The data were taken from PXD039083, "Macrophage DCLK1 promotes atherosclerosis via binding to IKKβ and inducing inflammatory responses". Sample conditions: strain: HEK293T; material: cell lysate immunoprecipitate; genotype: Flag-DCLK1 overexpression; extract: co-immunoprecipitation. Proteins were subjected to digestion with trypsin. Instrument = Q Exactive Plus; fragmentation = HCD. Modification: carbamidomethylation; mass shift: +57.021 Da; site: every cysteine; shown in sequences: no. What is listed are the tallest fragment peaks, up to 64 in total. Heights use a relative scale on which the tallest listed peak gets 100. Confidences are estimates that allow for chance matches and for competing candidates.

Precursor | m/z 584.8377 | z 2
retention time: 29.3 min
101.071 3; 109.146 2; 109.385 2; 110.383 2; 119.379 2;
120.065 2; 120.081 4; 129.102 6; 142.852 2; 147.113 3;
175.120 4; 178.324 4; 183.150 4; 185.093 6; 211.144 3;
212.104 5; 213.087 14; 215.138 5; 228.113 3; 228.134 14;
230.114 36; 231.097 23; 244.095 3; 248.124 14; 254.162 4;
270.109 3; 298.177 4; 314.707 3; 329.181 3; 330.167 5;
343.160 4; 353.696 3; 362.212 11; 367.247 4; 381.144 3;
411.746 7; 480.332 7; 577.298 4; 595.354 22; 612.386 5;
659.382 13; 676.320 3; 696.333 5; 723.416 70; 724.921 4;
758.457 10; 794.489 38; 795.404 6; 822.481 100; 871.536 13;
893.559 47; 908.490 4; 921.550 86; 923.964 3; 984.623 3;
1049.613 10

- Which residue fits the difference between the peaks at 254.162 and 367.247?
  The observed gap, 113.085, agrees with the residue mass of leucine or isoleucine (L/I), 113.084.

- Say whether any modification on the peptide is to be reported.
  Modifications to report: none.

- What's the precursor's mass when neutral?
  In daltons, 1167.661, from (m/z − 1.00728) × 2.

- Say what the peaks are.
  - 120.065: y1 +T
- 248.124: y2 +Q
- 254.162: b2 +RP
- 367.247: b3 +L
- 480.332: b4 +I
- 595.354: b5 +D
- 723.416: b6 +Q
- 362.212: b6(2+)
- 822.481: b7 +V
- 411.746: b7(2+)
- 921.550: b8 +V
- 1049.613: b9 +Q
- 230.114: y2-H2O
- 231.097: y2-NH3
- 329.181: y3-H2O
- 330.167: y3-NH3
- 353.696: b6-NH3(2+)
- 794.489: a7
- 893.559: a8
- 183.150: int. PL-CO
- 211.144: int. PL
- 228.134: int. QV
- 244.095: int. DQ
- 343.160: int. DQV
- 101.071: immonium Q

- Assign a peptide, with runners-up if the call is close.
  {"RPLIDQVVQT": 0.99}

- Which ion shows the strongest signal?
  m/z 822.481 is assigned as b7, that is, the first 7 residues (RPLIDQV), charge 1+.

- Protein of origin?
  Clathrin heavy chain 1 (CLTC, Q00610), residues 968 to 977.

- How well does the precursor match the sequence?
  From the calculated m/z, 584.8379, an error of -0.3 ppm follows.